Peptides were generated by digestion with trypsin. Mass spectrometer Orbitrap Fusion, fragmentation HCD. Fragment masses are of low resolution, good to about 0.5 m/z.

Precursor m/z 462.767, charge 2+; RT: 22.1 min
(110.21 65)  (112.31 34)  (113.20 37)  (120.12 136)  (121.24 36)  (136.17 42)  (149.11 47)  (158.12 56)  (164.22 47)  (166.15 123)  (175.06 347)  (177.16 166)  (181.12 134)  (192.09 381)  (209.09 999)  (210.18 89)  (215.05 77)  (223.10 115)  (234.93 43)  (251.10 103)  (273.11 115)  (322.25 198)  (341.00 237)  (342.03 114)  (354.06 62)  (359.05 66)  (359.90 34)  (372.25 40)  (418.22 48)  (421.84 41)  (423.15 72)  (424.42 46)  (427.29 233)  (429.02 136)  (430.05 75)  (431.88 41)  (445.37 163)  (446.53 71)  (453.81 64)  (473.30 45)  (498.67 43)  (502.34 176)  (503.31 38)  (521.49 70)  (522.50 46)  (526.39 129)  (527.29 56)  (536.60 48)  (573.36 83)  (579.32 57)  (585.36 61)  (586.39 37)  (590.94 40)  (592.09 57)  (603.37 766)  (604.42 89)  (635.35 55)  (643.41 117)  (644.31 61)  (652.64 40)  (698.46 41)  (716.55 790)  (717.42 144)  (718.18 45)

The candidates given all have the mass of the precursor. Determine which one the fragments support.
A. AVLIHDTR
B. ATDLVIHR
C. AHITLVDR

C
For the b and y ions, the match counts are 2 for A, 2 for B and 11 for C.

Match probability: 99%
Assigned peaks: 175.06 [y1], 502.34 [y4], 603.37 [y5], 716.55 [y6], 427.29 [y7^2], 209.09 [b2], 322.25 [b3], 635.35 [b6], 158.12 [y1-NH3], 273.11 [y2-NH3], 372.25 [y3-NH3], 585.36 [y5-H2O], 698.46 [y6-H2O], 181.12 [a2], 110.21 [Imm-H], 503.31 [y4 M+1], 604.42 [y5 M+1], 717.42 [y6 M+1]